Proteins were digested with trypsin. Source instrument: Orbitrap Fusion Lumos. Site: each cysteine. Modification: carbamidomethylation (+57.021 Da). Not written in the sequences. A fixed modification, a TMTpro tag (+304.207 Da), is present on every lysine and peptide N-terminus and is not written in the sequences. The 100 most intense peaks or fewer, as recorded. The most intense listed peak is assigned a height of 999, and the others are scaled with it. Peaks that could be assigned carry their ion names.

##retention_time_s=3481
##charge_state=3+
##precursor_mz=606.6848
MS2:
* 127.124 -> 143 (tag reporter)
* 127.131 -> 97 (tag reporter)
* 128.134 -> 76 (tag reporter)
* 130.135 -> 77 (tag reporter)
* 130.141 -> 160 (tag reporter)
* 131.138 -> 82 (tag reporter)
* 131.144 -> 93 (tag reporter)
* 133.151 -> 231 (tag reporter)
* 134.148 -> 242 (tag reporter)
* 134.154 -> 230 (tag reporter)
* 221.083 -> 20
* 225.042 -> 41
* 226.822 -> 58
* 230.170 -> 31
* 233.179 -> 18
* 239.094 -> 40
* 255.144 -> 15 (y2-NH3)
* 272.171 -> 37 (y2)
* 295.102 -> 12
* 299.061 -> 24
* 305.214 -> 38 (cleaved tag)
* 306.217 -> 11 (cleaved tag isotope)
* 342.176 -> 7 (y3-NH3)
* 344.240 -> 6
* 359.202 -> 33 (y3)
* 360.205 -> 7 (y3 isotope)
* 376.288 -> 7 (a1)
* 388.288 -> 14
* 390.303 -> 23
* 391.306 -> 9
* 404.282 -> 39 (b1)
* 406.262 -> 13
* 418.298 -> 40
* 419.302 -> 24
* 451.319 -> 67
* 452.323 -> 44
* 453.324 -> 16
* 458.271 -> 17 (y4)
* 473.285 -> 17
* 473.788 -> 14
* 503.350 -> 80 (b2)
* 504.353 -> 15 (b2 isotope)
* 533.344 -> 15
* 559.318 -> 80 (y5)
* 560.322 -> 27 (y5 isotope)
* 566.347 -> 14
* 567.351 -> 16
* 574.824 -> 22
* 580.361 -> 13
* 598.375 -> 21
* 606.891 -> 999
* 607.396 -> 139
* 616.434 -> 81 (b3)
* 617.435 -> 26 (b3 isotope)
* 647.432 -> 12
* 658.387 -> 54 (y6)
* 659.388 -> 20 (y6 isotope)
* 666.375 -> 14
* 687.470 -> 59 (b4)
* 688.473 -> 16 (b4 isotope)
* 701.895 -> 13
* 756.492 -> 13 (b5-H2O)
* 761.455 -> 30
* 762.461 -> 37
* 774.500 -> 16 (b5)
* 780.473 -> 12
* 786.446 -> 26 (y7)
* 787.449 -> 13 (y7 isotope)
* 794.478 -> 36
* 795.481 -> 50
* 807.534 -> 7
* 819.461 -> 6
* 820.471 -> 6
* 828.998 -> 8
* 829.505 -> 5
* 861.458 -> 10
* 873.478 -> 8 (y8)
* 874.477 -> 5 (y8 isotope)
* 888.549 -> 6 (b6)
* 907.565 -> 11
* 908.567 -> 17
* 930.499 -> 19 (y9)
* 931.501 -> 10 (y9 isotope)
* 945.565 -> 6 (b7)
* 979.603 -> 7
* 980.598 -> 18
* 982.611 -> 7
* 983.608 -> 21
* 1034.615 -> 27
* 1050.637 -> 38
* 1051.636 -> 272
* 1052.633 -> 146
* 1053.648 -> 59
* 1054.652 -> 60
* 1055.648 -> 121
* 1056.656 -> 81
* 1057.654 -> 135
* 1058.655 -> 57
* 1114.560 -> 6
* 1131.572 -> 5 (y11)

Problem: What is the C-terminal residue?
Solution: Arginine (R)

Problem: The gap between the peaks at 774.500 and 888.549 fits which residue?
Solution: A difference of 114.049 is observed; it matches asparagine (N), residue mass 114.043.

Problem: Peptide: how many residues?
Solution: Its length is 15 residues.

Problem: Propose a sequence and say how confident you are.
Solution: VVLASNGSQVTVSPR
ID confidence: secure, 99%

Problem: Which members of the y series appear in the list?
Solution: y2, y3, y4, y5, y6, y7, y8, y9 and y11.

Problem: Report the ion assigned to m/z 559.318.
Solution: At m/z 559.318 the ion is y5, which denotes the last 5 residues (TVSPR), charge 1+.

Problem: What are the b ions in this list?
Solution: b1, b2, b3, b4, b5, b6 and b7.